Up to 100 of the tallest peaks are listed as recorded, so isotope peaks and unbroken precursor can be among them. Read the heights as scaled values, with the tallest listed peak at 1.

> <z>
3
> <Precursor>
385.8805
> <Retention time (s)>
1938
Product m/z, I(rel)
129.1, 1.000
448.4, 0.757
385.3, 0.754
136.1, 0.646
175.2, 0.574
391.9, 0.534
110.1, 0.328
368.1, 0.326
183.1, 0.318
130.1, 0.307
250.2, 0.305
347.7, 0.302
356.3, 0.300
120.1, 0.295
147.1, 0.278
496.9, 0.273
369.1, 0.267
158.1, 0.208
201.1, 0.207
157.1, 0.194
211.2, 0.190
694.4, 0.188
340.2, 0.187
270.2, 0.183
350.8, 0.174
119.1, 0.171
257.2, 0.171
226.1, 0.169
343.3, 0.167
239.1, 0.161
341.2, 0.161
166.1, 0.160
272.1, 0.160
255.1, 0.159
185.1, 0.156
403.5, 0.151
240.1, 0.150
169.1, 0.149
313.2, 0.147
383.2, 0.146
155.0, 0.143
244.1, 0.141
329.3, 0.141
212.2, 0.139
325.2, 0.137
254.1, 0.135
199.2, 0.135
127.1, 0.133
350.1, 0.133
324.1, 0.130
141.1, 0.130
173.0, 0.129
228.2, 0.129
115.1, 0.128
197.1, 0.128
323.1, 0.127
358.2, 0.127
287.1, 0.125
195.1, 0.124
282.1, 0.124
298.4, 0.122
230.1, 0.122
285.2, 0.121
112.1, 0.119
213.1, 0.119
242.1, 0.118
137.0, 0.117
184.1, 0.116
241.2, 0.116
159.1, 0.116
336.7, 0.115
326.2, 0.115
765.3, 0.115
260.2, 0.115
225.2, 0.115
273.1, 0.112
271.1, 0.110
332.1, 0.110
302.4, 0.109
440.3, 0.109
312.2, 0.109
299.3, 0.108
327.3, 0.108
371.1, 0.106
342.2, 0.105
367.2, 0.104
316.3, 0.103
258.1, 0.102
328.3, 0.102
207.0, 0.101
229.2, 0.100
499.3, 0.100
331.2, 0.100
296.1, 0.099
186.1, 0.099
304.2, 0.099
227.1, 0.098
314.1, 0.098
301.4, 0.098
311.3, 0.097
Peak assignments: y1 +R (175.2); y2 +P (272.1); y3 +A (343.3); y4 +R (499.3); y4++ (250.2); y7++ +APD (391.9); y8++ +L (448.4); y9++ +P (496.9); b6++ (329.3); y6++ or b3-H2O (356.3); imm. Y (136.1)
Best match: YPLAPDRAPR
P(correct): 99%
Modified residues: none | Error: +0.0 ppm | Matched intensity: 21% | Cleavages seen: 7 of 9 | Source protein: Interferon regulatory factor 2-binding protein 2 (Irf2bp2, E9Q1P8) | Organism: Mus musculus | Order taken from the database: A4-D6

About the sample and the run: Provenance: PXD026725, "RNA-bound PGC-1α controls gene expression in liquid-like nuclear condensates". The specimen is from Mus musculus. Cleaved with trypsin. The fragment scans are low resolution (about ±0.5 m/z).